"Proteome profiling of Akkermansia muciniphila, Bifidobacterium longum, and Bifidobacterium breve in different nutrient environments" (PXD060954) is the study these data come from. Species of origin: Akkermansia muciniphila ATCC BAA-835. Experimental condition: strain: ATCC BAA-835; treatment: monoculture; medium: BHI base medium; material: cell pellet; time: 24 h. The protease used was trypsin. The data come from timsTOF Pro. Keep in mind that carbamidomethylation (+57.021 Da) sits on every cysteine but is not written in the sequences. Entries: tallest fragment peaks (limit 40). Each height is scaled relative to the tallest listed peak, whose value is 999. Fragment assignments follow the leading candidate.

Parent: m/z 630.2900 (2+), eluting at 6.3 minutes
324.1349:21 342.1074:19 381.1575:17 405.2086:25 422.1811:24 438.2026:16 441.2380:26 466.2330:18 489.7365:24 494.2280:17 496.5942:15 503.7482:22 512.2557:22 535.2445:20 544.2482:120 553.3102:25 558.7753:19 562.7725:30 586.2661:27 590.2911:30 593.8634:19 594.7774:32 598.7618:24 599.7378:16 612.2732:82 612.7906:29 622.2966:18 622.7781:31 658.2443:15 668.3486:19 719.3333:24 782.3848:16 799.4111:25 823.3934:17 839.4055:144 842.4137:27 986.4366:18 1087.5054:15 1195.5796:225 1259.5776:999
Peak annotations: y4 553.3102, y5 668.3486, y6 782.3848, y7 839.4055, y8 986.4366, y9 1087.5054, y9++ 544.2482, y10++ 594.7774, y9-H2O++ 535.2445, y10-CH4SO++ 562.7725, y10-NH3++ 586.2661, prec 1259.5776
Rank 1: ATTM(ox)GNDLQHR (high)
Calculated monoisotopic mass: 1258.5724 Da; Mass error: -5.5 ppm; Intensity explained: 63%; Backbone bonds with an ion: 7 of 10; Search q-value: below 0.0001; Source protein: Thiol:disulfide interchange protein-like protein (Amuc_0343, B2UMX6); Position in protein: 464-474; Organism: Akkermansia muciniphila; Observed mass: 1258.565 Da